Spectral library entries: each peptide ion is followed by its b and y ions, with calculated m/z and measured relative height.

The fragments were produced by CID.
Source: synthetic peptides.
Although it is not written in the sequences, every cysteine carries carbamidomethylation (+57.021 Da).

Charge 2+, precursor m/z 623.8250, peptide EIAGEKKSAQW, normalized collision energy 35
205.097 5 y1
243.134 10 b2
314.171 2 b3
333.156 5 y2
374.211 5 y6^2
457.751 5 b9^2
467.243 20 y8^2
491.225 2 y4
500.235 8 b5
502.762 100 y9^2
521.780 32 b10^2
559.304 43 y10^2
747.415 40 y6
756.425 10 b7
843.457 5 b8
876.457 5 y7
914.494 18 b9
933.479 27 y8
1004.516 32 y9
1042.553 8 b10

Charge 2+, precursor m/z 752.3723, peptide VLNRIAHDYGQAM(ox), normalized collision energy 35
237.090 3 y2
419.163 3 y7^2
422.170 4 y4
460.259 10 b8^2
483.304 43 b4
511.224 3 y9^2
541.791 9 b9^2
570.301 24 b10^2
585.234 16 y5
589.275 3 y10^2
596.388 100 b5
634.331 49 b11^2
646.296 7 y11^2
667.425 26 b6
669.849 56 b12^2
700.261 13 y6
702.838 7 y12^2
804.484 24 b7
837.320 16 y7
908.357 6 y8
919.511 29 b8
1021.441 4 y9
1082.574 17 b9
1139.596 7 b10
1267.654 4 b11
1291.585 1 y11
1338.691 3 b12

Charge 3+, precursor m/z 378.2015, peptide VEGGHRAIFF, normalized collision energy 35
166.086 18 y1
229.118 5 b2
313.155 8 y2
354.183 3 b7^2
410.725 20 b8^2
426.239 2 y3
452.743 28 y8^2
484.259 100 b9^2
517.264 21 y9^2
820.442 1 b8

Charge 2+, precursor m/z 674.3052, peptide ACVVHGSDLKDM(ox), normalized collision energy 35
232.075 14 b2
281.080 20 y2
331.143 31 b3
356.166 2 b7^2
362.663 2 y6^2
409.175 14 y3
413.679 2 b8^2
430.212 15 b4
459.703 44 y8^2
470.221 43 b9^2
509.237 18 y9^2
522.259 77 y4
534.269 10 b10^2
558.771 21 y10^2
567.271 60 b5
591.782 73 b11^2
624.292 24 b6
637.286 17 y5
638.787 24 y11^2
711.324 10 b7
724.318 16 y6
781.340 98 y7
826.351 84 b8
918.399 100 y8
939.435 41 b9
1017.467 26 y9
1067.530 40 b10
1116.535 12 y10
1182.557 6 b11

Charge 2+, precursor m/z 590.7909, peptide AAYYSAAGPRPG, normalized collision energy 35
173.092 7 y2
306.145 9 b3
426.246 48 y4
438.222 3 y9^2
469.208 12 b4
483.267 100 y5
504.749 39 b10^2
519.754 44 y10^2
553.275 4 b11^2
554.305 45 y6
555.272 13 y11^2
556.240 11 b5
625.342 17 y7
627.277 25 b6
698.314 53 b7
712.374 32 y8
755.336 33 b8
875.437 19 y9
1008.490 71 b10
1038.500 3 y10

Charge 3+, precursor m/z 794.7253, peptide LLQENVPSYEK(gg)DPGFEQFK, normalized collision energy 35
355.234 6 b3
422.240 1 y3
426.716 9 y7^2
484.277 3 b4
551.282 3 y4
598.320 3 b5
605.299 5 y9^2
669.820 3 y10^2
697.388 16 b6
698.351 5 y5
708.362 2 b11^2
751.352 5 y11^2
755.372 4 y6
765.875 9 b12^2
843.394 100 y13^2
852.425 29 y7
892.928 15 y14^2
916.447 1 b15^2
949.950 6 y15^2
967.452 6 y8
1014.471 27 y16^2
1044.536 2 b9
1078.500 15 y17^2
1118.531 2 b18^2
1135.042 2 y18^2
1173.579 1 b10
1530.743 1 b12

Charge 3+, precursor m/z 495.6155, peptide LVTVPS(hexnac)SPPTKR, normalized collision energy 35
213.160 11 b2
314.207 5 b3
413.276 7 b4
536.785 100 y8^2
586.320 6 y9^2
636.843 65 y10^2
686.378 2 y11^2

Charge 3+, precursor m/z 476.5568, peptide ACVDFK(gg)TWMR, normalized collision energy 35
175.119 12 y1
232.075 37 b2
246.623 2 y3^2
306.159 21 y2
331.143 10 b3
418.192 41 b6^2
446.170 22 b4
468.716 30 b7^2
492.239 90 y3
549.263 34 y7^2
561.755 5 b8^2
593.286 87 y4
598.798 100 y8^2
627.276 4 b9^2
678.813 18 y9^2
835.424 4 y5
936.424 2 b7

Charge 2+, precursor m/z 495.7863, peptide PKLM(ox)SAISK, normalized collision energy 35
147.113 4 y1
226.155 39 b2
234.145 26 y2
243.641 6 b4^2
253.153 2 y5^2
287.157 2 b5^2
322.675 1 b6^2
339.239 17 b3
347.229 8 y3
379.217 3 b7^2
383.212 4 y7^2
418.266 7 y4
422.733 13 b8^2
447.260 63 y8^2
486.274 35 b4
505.298 10 y5
573.307 43 b5
644.344 11 b6
652.333 23 y6
757.428 38 b7
765.417 100 y7
844.460 20 b8
893.512 5 y8

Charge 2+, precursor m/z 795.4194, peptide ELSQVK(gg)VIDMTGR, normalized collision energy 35
232.140 4 y2
243.134 8 b2
330.166 3 b3
333.188 28 y3
458.225 4 b4
464.229 49 y4
517.277 3 y8^2
557.293 17 b5
566.811 10 y9^2
579.255 69 y5
629.329 2 b10^2
630.840 9 y10^2
674.356 100 y11^2
679.853 2 b11^2
692.340 53 y6
708.364 2 b12^2
730.898 14 y12^2
791.408 3 y7
799.431 1 b6
898.499 11 b7
1011.583 20 b8
1033.546 62 y8
1126.610 13 b9
1132.614 21 y9
1257.651 16 b10
1260.673 3 y10
1347.705 6 y11
1358.698 5 b11
1415.720 2 b12

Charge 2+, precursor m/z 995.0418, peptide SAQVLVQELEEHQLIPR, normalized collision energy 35
287.135 2 b3
385.256 19 y3
386.203 15 b4
498.340 18 y4
499.287 22 b5
511.275 1 y8^2
598.356 14 b6
626.398 33 y5
682.346 5 b12^2
696.367 2 y11^2
726.414 4 b7
745.902 9 y12^2
746.376 19 b13^2
763.457 61 y6
802.444 29 y13^2
851.978 21 y14^2
855.457 19 b8
892.500 50 y7
907.986 11 b16^2
916.007 13 y15^2
951.526 7 y16^2
968.541 15 b9
1021.543 56 y8
1097.584 11 b10
1134.627 48 y9
1226.626 11 b11
1263.669 48 y10
1363.685 24 b12
1391.728 76 y11
1490.796 45 y12
1491.744 64 b13
1603.880 19 y13
1604.828 57 b14
1702.949 5 y14
1717.912 100 b15
1814.965 2 b16